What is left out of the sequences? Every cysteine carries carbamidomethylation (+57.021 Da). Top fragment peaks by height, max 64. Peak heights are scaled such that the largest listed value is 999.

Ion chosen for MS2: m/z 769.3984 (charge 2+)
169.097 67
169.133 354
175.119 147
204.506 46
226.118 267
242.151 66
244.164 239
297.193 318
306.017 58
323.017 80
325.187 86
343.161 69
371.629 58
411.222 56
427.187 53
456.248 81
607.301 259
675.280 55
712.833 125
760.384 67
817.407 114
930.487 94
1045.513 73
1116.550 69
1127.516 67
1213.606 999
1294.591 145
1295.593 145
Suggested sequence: AGPVPADIEGEVVER (0.98)
PTMs: none
Share of listed intensity explained: 60%
Bonds covered: 7 of 14
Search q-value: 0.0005
Organism: Aquifex aeolicus
Neutral mass: 1536.782 Da
Order not shown by the fragments: A1-P3, E9-E14
Labelled peaks:
y11 1213.606
a4 297.193
b3 226.118
y11^2 607.301
y1 175.119
y7 817.407
y8 930.487
b4 325.187
y9 1045.513
y10 1116.550
internal PA 169.097
p-18^2 760.384

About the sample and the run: The sample material stems from Aquifex aeolicus. Protease: trypsin. MS instrument: Q Exactive | fragmentation: HCD.